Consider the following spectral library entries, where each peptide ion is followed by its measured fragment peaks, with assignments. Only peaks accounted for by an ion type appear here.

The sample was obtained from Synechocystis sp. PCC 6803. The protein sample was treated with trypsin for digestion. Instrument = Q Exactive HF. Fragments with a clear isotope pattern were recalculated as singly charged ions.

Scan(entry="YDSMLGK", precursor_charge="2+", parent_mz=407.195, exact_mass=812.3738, ions={650.317: (271, "y6"), 535.291: (240, "y5"), 448.257: (25, "y4"), 447.189: (13, "int(DSML)"), 334.106: (55, "int(DSM)"), 317.218: (135, "y3"), 316.096: (37, "int(DSM-H2O)"), 279.097: (75, "b2"), 251.103: (123, "a2"), 219.080: (57, "int(SM)"), 204.134: (222, "y2"), 187.108: (11, "y2-NH3"), 186.124: (31, "y2-H2O"), 147.113: (55, "y1"), 136.076: (999, "imm. Y"), 130.086: (36, "y1-NH3"), 129.102: (163, "y1-H2O"), 104.053: (32, "imm. M"), 101.108: (11, "imm. K")})
Confidence in the match: very high, 99%

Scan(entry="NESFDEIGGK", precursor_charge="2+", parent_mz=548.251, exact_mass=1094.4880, ions={852.409: (999, "y8"), 765.377: (261, "y7"), 618.309: (385, "y6"), 503.282: (166, "y5"), 374.239: (306, "y4"), 261.155: (547, "y3"), 244.093: (469, "b2"), 226.082: (350, "b2-H2O"), 216.097: (875, "a2"), 147.113: (174, "y1"), 129.102: (580, "y1-H2O"), 120.081: (188, "imm. F"), 102.055: (311, "imm. E")})
Confidence in the match: very high, 99%

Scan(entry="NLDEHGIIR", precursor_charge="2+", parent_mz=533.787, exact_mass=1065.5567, ions={1066.570: (363, "p"), 839.435: (941, "y7"), 724.409: (213, "y6"), 595.367: (351, "y5"), 458.308: (319, "y4"), 420.221: (99, "y7^2+"), 228.134: (315, "b2"), 200.139: (999, "a2"), 175.119: (341, "y1"), 110.072: (137, "imm. H")})
Confidence in the match: very high, 98%

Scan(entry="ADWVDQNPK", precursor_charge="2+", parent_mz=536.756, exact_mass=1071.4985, ions={886.440: (127, "y7"), 869.415: (103, "y7-NH3"), 700.362: (499, "y6"), 601.294: (580, "y5"), 486.266: (161, "y4"), 469.240: (76, "y4-NH3"), 457.204: (39, "int(VDQN)"), 373.150: (122, "b3"), 358.208: (87, "y3"), 358.135: (29, "int(DQN)"), 355.139: (45, "b3-H2O"), 244.165: (246, "y2"), 226.155: (33, "y2-H2O"), 187.071: (79, "b2"), 159.091: (999, "imm. W"), 159.076: (97, "a2"), 147.113: (78, "y1"), 130.086: (31, "y1-NH3"), 129.102: (104, "y1-H2O")})
Confidence in the match: very high, 99%

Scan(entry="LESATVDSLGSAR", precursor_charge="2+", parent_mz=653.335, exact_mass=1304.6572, ions={1192.578: (79, "y12"), 1174.568: (21, "y12-H2O"), 1063.536: (999, "y11"), 1045.524: (72, "y11-H2O"), 976.504: (248, "y10"), 905.467: (576, "y9"), 887.457: (19, "y9-H2O"), 804.419: (499, "y8"), 705.352: (735, "y7"), 687.341: (27, "y7-H2O"), 644.330: (13, "p-H2O^2+"), 590.325: (404, "y6"), 583.307: (20, "b6-H2O"), 503.293: (42, "y5"), 484.240: (45, "b5-H2O"), 401.202: (13, "b4"), 390.208: (156, "y4"), 383.192: (48, "b4-H2O"), 373.207: (29, "a4"), 333.188: (39, "y3"), 330.165: (133, "b3"), 316.150: (31, "int(TVD)"), 312.155: (121, "b3-H2O"), 260.124: (66, "int(SAT)"), 246.156: (18, "y2"), 243.133: (566, "b2"), 242.113: (49, "int(SAT-H2O)"), 217.082: (12, "int(ES)"), 215.139: (689, "a2"), 201.123: (47, "int(TV)"), 199.071: (22, "int(ES-H2O)"), 175.119: (58, "y1"), 173.128: (40, "int(TV-CO)"), 159.076: (62, "int(SA)"), 158.092: (11, "y1-NH3"), 131.082: (26, "int(SA-CO)"), 102.055: (47, "imm. E")})
Confidence in the match: very high, 99%